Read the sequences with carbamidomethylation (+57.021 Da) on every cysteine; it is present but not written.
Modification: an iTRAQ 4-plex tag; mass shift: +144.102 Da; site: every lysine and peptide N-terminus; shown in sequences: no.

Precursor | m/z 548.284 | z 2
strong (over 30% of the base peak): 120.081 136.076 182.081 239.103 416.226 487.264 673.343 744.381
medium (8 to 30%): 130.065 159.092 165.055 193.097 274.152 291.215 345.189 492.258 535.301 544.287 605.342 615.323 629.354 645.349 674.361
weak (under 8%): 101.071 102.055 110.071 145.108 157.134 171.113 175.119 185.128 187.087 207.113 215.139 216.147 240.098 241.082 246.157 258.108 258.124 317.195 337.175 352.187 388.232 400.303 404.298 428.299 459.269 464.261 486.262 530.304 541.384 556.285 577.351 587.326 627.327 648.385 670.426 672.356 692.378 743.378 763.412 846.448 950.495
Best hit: EAAAWALGY (prob. 0.99)
Mods: only the fixed ones
Chemical formula: C49[13C]3H74N11[15N]O14
Calculated mass: 1094.5518 Da
Explained intensity: 59%
Cleavages seen: 8 of 8
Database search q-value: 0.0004
From protein: Sperm-associated antigen 6 (Spag6, Q9JLI7)
Observed mass: 1094.553 Da
Peptide ends: one end was not made by the enzyme
Residues whose order the peaks leave open: none
Identified fragments:
b4: 487.264
b6: 744.381
y1: 182.081
b5: 673.343
b3: 416.226
immonium Y: 136.076
y2: 239.103
a5: 645.349
b2: 345.189
immonium W: 159.092
b1: 274.152
a3: 388.232
cleaved tag: 145.108
a4: 459.269
int(LG): 171.113
int(AL-CO): 157.134
immonium E: 102.055
a1: 246.157
y3: 352.187
a2: 317.195
int(AL): 185.128
int(AW): 258.124

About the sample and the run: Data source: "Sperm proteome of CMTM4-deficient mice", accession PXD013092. Taxonomy: Mus musculus. The sample: material: sperm; itraq mix: Cmtm4 knockout and wild type. Digest: trypsin. Which instrument? Q Exactive.